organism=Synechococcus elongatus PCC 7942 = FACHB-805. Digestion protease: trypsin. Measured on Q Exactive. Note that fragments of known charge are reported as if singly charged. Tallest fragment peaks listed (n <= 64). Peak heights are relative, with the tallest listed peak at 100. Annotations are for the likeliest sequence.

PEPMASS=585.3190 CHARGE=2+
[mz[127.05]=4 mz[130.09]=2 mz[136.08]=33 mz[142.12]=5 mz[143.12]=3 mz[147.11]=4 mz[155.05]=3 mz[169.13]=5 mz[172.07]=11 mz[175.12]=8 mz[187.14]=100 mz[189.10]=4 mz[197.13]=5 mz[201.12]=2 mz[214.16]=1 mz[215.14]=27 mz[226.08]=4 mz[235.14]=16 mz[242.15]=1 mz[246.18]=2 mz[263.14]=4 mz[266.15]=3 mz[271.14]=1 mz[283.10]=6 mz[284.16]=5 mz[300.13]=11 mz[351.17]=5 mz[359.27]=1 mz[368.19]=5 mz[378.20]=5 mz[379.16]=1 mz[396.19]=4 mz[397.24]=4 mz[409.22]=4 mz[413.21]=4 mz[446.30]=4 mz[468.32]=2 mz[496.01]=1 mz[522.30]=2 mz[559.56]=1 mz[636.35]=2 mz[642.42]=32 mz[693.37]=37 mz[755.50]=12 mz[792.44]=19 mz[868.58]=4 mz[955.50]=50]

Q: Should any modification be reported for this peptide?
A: No, nothing to report.

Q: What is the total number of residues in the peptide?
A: It contains 10 residues.

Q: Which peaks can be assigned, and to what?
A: 136.08: imm. Y; 172.07: internal GN; 175.12: y1; 187.14: a2; 197.13: b2-H2O; 201.12: internal LS; 215.14: b2; 235.14: internal YV-CO; 263.14: internal YV; 271.14: internal VGN; 378.20: b3; 409.22: y3; 522.30: y4; 636.35: y5; 693.37: y6; 792.44: y7; 955.50: y8

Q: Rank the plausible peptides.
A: TIYVGNLSFR
Certainty: very strong, 99%
Runners-up: none found

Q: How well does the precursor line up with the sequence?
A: The mass error is -0.5 ppm, as the calculated m/z is 585.3193.